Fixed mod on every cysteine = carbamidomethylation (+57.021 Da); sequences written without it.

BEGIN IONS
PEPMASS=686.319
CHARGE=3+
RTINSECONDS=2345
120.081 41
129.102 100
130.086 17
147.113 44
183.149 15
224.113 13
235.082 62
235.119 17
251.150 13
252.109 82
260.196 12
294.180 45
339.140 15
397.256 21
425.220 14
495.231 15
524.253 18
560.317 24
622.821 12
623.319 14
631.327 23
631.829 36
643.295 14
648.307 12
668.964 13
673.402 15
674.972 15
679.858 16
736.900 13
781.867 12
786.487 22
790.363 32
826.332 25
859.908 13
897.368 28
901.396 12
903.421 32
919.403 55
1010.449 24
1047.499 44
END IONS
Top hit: NHSGVSEDALKEFSMMFK - 0.99
Modified residues: none
Chemical formula: C89H137N23O29S2
Calculated monoisotopic mass: 2055.9394 Da
Matched intensity: 73%
Bonds covered: 13 of 17
Neutral mass: 2055.935 Da
Order not fixed by the main ion series: G4-V5, S6-D8, S14-M15
Peak identities: 120.081: Imm-F | 129.102: y1-18 | 130.086: y1-17 | 147.113: y1 | 224.113: a2 | 235.082: b2-17 | 252.109: b2 | 294.180: y2 | 339.140: b3 | 425.220: y3 | 495.231: b5 | 524.253: y8^2 | 643.295: y5 | 648.307: y17^3 | 781.867: y13^2 | 790.363: y6 | 826.332: b8 | 859.908: y15^2 | 897.368: b9 | 901.396: y7-18 | 903.421: y16^2 | 919.403: y7 | 1010.449: b10 | 1047.499: y8

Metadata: Proteins were proteolysed with trypsin. Acquisition instrument: Orbitrap Fusion.